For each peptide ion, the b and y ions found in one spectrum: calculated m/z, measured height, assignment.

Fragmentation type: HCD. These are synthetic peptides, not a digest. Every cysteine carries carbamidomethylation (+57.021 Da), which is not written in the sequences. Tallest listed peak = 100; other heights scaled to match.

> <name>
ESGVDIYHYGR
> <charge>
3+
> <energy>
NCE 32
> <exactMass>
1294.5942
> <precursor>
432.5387
175.12 | 7 y1
217.08 | 1 b2
232.14 | 15 y2
266.63 | 52 y4^2
348.17 | 62 y5^2
395.20 | 64 y3
404.71 | 22 y6^2
462.22 | 94 y7^2
511.76 | 13 y8^2
532.26 | 85 y4
540.27 | 19 y9^2
583.78 | 4 y10^2
695.33 | 100 y5
808.41 | 14 y6
923.44 | 29 y7

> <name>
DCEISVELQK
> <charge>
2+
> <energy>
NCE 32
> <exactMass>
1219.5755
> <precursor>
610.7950
147.11 | 90 y1
275.17 | 26 y2
276.06 | 70 b2
388.26 | 21 y3
405.11 | 71 b3
517.30 | 26 y4
616.37 | 23 y5
703.40 | 100 y6
816.48 | 47 y7
945.53 | 54 y8

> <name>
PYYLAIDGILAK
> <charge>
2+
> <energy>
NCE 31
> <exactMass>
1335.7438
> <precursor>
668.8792
147.11 | 14 y1
218.15 | 15 y2
261.12 | 100 b2
331.23 | 19 y3
424.19 | 58 b3
501.34 | 24 y5
537.27 | 15 b4
608.31 | 12 b5
616.37 | 20 y6
721.39 | 5 b6
729.45 | 27 y7
800.49 | 53 y8
836.42 | 3 b7
893.44 | 6 b8
913.57 | 39 y9
1006.52 | 3 b9
1076.64 | 56 y10
1239.70 | 16 y11

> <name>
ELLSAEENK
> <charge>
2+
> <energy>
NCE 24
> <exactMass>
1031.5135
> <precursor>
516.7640
147.11 | 2 y1
243.13 | 31 b2
261.16 | 7 y2
339.16 | 4 y6^2
356.22 | 4 b3
390.20 | 6 y3
395.70 | 19 y7^2
443.25 | 2 b4
452.24 | 1 y8^2
519.24 | 21 y4
590.28 | 36 y5
677.31 | 100 y6
772.37 | 1 b7
790.39 | 53 y7
903.48 | 1 y8

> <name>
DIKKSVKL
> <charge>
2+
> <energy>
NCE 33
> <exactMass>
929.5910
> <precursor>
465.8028
132.10 | 24 y1
229.12 | 16 b2
260.20 | 54 y2
351.75 | 44 y6^2
357.21 | 4 b3
359.27 | 5 y3
400.26 | 64 b7^2
408.29 | 58 y7^2
446.30 | 23 y4
485.31 | 13 b4
572.34 | 11 b5
574.39 | 68 y5
671.41 | 26 b6
702.49 | 100 y6
799.50 | 5 b7

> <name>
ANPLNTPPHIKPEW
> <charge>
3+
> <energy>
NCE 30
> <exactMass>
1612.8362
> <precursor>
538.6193
186.09 | 73 b2
205.10 | 19 y1
283.14 | 5 b3
334.14 | 2 y2
396.22 | 2 b4
405.22 | 9 y6^2
431.19 | 51 y3
453.75 | 11 y7^2
502.27 | 100 y8^2
552.80 | 20 y9^2
559.29 | 20 y4
609.82 | 46 y10^2
611.31 | 1 b6
666.36 | 38 y11^2
672.37 | 13 y5
714.89 | 82 y12^2
809.43 | 8 y6
906.48 | 13 y7
1003.54 | 39 y8
1104.58 | 5 y9
1218.63 | 7 y10
1331.71 | 1 y11

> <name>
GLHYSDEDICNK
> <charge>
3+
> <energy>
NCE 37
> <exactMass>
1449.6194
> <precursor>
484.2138
147.11 | 73 y1
171.11 | 21 b2
261.16 | 45 y2
308.17 | 82 b3
421.19 | 100 y3
471.24 | 14 b4
534.27 | 26 y4
558.27 | 13 b5
649.30 | 26 y5
673.29 | 34 b6